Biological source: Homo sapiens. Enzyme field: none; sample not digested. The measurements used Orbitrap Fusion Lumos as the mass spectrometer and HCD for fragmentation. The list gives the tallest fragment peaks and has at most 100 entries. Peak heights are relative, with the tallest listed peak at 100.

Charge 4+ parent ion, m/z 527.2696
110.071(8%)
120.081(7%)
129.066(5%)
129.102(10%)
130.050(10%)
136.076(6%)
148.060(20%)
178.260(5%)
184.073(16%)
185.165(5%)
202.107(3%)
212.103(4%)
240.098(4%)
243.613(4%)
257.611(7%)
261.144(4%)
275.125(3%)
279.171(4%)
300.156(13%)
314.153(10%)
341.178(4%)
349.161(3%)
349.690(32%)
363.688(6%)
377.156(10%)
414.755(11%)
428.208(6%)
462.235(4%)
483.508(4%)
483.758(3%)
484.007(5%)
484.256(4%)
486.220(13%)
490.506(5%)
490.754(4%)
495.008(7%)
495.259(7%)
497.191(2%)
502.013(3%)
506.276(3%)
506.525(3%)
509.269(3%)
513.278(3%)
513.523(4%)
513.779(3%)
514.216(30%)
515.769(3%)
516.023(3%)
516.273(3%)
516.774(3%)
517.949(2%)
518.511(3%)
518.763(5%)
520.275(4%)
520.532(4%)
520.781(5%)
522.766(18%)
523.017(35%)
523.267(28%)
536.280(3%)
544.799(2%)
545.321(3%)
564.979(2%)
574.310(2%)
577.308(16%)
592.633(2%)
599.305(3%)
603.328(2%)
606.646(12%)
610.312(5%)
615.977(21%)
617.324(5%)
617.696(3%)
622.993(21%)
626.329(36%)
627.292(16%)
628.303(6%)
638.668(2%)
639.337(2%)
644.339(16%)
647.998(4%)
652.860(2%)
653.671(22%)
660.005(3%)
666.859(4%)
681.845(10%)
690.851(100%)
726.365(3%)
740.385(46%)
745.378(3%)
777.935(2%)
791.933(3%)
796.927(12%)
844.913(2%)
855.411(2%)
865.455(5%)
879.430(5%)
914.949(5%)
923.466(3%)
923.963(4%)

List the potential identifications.
(pyro)-QQHHLVEYMERRLAALE
Confidence in the match: firm, 99%

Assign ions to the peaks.
148.060  y1
261.144  y2
414.755  y7^2
544.799  y9^2
626.329  y10^2
690.851  y11^2
740.385  y12^2
796.927  y13^2
865.455  y14^2
577.308  y14^3
622.993  y15^3
240.098  b2
377.156  b3
514.216  b4
257.611  b4^2
314.153  b5^2
726.365  b6
363.688  b6^2
855.411  b7
428.208  b7^2
923.466  b15^2
615.977  b15^3
653.671  b16^3
130.050  y1-18
536.280  y9-17^2
617.324  y10-18^2
681.845  y11-18^2
497.191  b4-17
879.430  b14-17^2
914.949  b15-17^2
212.103  a2
349.161  a3
486.220  a4
522.766  p-18^4
523.017  p-17^4
275.125  int(HH)
110.071  Imm-H
136.076  Imm-Y
523.267  p-17^4+i
923.963  b15^2+i

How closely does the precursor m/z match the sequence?
The calculated value is m/z 527.2692, and the resulting error is +0.8 ppm.